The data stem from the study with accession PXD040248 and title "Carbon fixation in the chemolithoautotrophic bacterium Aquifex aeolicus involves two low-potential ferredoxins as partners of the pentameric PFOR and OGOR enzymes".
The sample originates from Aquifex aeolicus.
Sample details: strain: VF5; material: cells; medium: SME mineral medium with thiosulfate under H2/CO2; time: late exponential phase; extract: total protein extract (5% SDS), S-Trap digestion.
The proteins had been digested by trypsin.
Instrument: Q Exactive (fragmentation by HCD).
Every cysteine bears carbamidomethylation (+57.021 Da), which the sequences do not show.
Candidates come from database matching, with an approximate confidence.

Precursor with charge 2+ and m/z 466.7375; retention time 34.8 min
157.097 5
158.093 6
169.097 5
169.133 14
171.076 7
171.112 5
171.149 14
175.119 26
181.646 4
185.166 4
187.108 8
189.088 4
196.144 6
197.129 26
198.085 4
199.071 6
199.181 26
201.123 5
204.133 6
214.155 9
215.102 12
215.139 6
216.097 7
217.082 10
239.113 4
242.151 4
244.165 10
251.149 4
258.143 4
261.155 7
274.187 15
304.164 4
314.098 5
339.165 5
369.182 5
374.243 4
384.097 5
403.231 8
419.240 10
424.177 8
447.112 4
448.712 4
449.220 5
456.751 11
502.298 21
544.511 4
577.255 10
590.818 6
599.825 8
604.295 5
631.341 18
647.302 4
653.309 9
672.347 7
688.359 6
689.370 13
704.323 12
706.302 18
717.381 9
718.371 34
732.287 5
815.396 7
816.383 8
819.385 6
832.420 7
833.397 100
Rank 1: VDSEVEVR (99%)
Formula: C38H65N11O16
Error: -0.7 ppm
Intensity explained: 38%
Bonds covered: 7 of 7
From protein: Homoserine dehydrogenase (thrA, O67677)
Protein's organism: Aquifex aeolicus
Neutral mass: 931.460 Da
Residues the ladder does not order: none
Fragment assignments:
- y1-NH3+, 158.093
- y1+, 175.119
- a2+, 187.108
- b2+, 215.102
- y2+, 274.187
- y3+, 403.231
- y4+, 502.298
- y5+, 631.341
- y6+, 718.371
- y7-H2O+, 815.396
- y7+, 833.397